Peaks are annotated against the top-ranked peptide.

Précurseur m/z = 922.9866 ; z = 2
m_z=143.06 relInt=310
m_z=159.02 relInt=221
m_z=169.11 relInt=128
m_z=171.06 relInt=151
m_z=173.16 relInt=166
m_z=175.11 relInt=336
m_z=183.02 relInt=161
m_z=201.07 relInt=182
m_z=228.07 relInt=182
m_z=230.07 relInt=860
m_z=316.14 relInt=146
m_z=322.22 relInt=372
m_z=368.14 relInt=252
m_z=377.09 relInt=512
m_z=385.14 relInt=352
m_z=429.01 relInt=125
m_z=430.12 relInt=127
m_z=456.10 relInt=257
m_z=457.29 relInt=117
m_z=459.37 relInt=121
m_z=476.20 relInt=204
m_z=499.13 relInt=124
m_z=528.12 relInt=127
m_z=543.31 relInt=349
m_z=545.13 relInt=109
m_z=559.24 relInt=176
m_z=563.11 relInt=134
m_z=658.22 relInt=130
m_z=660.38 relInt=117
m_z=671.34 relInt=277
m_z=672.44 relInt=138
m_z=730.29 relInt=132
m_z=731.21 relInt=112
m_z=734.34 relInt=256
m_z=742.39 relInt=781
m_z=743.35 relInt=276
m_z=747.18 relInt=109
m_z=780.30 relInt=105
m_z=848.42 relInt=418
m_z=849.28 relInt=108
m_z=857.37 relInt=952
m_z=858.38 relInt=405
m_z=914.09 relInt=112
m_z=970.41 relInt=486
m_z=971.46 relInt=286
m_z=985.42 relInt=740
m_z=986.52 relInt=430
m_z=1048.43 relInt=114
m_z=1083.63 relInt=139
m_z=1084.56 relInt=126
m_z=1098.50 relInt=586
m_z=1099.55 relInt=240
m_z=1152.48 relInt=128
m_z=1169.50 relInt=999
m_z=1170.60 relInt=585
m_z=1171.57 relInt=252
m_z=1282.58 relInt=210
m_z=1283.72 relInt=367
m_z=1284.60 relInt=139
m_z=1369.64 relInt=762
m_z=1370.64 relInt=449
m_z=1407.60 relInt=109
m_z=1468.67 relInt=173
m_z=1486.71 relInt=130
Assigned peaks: y1 +R at 175.11, y2 +F at 322.22, y6 at 734.34, y7 +N at 848.42, y8 +H at 985.42, y9 +L at 1098.50, y10 +A at 1169.50, y11 +L at 1282.58, y12 +S at 1369.64, y13 +V at 1468.67, b2 +GD(cam) at 230.07, b3 +F at 377.09, b4 +V at 476.20, b5 +S at 563.11, b7 +LA at 747.18, y5-NH3 at 660.38, b5-H2O at 545.13, b6-H2O at 658.22, b7-NH3 at 730.29, parent-H2O++ at 914.09, y7 M+1 at 849.28, y8 M+1 at 986.52, y9 M+1 at 1099.55, y10 M+1 at 1170.60, y12 M+1 at 1370.64
ID: GD(cam)FVSLALHNGLLEFR
Posterior probability: 40%
Alternatives: (cam)-GDFVSLALHNGLLEFR (prob. 25%); anything else (prob. 35%)
Precursor neutral mass: 1843.959 Da

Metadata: The proteins had been digested by trypsin. Fragmentation type: HCD. MS2 resolution: low (0.5 m/z tolerance).